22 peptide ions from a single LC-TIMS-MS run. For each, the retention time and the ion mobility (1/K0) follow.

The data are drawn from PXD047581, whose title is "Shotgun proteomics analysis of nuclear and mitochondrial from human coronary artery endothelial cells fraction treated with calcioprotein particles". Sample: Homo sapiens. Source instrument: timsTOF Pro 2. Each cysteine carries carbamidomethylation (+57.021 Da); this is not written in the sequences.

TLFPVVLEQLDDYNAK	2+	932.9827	49.8	1.150
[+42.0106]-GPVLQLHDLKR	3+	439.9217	24.5	0.748
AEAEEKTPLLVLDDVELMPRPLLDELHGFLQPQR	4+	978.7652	52.8	1.083
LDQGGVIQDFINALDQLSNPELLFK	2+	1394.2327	54.5	1.422
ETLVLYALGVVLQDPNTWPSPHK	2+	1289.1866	52.5	1.481
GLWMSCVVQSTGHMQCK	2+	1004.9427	30.7	1.259
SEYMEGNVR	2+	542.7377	10.5	0.847
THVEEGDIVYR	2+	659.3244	13.0	0.940
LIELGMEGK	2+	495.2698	24.0	0.824
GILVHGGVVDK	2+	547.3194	14.1	0.914
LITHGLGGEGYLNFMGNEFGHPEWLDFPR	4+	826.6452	50.4	1.011
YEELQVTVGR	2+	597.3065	21.9	0.888
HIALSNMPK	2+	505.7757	12.8	0.871
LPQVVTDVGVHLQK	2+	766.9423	30.4	1.101
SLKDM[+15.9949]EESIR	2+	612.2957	9.6	0.915
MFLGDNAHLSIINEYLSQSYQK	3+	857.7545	46.4	0.969
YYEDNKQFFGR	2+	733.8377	17.2	0.950
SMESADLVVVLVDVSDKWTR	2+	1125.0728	51.7	1.353
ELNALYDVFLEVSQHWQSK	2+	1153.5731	52.4	1.349
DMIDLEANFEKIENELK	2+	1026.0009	50.5	1.213
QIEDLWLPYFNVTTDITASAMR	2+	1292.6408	53.1	1.355
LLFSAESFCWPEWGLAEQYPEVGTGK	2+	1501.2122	52.3	1.419